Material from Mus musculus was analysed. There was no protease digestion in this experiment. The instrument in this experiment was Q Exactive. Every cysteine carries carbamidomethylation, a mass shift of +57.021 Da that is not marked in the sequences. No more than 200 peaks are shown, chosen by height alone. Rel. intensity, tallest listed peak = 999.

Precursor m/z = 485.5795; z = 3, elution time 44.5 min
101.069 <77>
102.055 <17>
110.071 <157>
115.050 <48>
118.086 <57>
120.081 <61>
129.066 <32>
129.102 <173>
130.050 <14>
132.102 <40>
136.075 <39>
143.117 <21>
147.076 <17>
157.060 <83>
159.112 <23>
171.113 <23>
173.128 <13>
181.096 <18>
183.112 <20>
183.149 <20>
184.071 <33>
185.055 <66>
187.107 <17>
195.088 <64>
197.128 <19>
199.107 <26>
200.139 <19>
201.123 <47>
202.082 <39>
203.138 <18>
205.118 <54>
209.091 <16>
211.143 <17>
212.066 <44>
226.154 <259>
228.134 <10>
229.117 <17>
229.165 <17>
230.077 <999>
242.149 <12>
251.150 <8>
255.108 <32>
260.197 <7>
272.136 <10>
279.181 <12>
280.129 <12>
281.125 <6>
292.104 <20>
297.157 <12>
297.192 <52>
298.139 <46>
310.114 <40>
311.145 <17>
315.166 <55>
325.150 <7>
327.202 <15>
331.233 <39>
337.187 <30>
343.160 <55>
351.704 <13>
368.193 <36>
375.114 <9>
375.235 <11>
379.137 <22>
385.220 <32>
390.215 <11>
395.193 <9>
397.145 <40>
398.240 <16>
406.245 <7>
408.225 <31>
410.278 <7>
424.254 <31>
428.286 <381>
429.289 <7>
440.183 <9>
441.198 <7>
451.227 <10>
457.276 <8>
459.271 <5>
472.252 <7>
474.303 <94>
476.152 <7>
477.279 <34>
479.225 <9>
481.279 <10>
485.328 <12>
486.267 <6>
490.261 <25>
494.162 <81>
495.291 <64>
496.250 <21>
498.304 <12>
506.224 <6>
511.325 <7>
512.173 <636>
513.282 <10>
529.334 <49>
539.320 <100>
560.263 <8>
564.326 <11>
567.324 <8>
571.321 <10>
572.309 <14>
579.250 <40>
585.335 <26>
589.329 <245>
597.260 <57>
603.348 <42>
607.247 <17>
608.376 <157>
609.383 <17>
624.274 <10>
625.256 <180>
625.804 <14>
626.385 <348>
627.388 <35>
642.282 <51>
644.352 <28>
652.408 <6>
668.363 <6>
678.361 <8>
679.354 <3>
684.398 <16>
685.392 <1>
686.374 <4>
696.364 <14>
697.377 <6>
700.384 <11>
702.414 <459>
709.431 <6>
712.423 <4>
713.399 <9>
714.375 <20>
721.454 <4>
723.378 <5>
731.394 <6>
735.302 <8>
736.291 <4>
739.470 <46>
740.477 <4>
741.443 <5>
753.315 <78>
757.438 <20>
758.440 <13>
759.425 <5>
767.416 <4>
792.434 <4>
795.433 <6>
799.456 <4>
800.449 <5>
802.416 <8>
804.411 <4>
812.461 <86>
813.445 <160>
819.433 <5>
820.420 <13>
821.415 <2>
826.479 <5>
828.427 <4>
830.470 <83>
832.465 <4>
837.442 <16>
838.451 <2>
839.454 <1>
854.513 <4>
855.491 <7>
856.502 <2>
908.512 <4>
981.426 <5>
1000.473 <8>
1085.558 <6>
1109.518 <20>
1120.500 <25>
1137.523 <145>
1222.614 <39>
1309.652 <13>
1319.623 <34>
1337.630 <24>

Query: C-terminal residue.
That is valine (V).

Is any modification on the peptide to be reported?
No reportable modification.

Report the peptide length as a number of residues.
Peptide length = 13 residues.

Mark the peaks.
118.086 y1 +V
205.118 y2 +S
474.303 y4 +RI
589.329 y5 +D
702.414 y6 +L
830.470 y7 +Q
195.088 b2 +HG
310.114 b3 +D
397.145 b4 +S
512.173 b5 +D
625.256 b6 +L
753.315 b7 +Q
981.426 b9 +LD
1137.523 b10 +R
625.804 b11^2 +I
1337.630 b12 +S
187.107 y2-18
457.276 y4-17
571.321 y5-18
684.398 y6-18
685.392 y6-17
812.461 y7-18
813.445 y7-17
292.104 b3-18
379.137 b4-18
494.162 b5-18
607.247 b6-18
735.302 b7-18
736.291 b7-17
1120.500 b10-17
560.263 b10-18^2
1319.623 b12-18
597.260 a6
1309.652 a12
375.114 int(GDSD)
385.220 int(LDR)
472.252 int(DRIS)
498.304 int(LDRI)
110.071 H immonium

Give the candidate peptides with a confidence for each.
HGDSDLQLDRISV
Estimated confidence: near certain, 99%

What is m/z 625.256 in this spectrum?
m/z 625.256 = b6; the first 6 residues (HGDSDL), charge 1+.

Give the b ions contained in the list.
b2, b3, b4, b5, b6, b7, b9, b10, b11 and b12.

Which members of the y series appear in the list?
y1, y2, y4, y5, y6 and y7.

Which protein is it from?
Tubulin beta-5 chain (Tubb5, P99024), residues 37 to 49.